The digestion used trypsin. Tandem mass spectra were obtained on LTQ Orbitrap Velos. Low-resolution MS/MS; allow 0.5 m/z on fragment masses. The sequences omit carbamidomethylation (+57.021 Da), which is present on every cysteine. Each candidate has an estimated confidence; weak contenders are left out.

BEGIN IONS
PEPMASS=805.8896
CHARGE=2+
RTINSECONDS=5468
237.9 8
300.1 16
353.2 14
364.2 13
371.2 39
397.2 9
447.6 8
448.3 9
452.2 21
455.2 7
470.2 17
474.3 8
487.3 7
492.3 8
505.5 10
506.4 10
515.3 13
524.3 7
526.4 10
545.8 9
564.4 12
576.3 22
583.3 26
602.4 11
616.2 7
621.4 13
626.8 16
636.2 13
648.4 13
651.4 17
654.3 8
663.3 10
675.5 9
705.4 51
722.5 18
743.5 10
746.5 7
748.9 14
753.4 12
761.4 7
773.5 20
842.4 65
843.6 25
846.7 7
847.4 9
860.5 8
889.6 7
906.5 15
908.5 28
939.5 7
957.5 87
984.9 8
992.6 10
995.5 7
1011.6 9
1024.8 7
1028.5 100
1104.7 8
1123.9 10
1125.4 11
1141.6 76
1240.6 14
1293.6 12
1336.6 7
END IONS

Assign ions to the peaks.
576.3 [y5], 705.4 [y6 +E], 842.4 [y7 +H], 957.5 [y8 +D], 1028.5 [y9 +A], 1141.6 [y10 +L], 1240.6 [y11 +V], 300.1 [b3 +DSP], 371.2 [b4 +A], 470.2 [b5 +V], 583.3 [b6 +L], 654.3 [b7 +A], 906.5 [b9 +DH], 487.3 [y4-H2O], 939.5 [y8-H2O], 1293.6 [y12-H2O], 353.2 [b4-H2O], 452.2 [b5-H2O]

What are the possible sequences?
DSPAVLADHEAAQMR
Confidence: firm

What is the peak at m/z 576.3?
That's y5 at m/z 576.3, in other words the last 5 residues (AAQMR), charge 1+.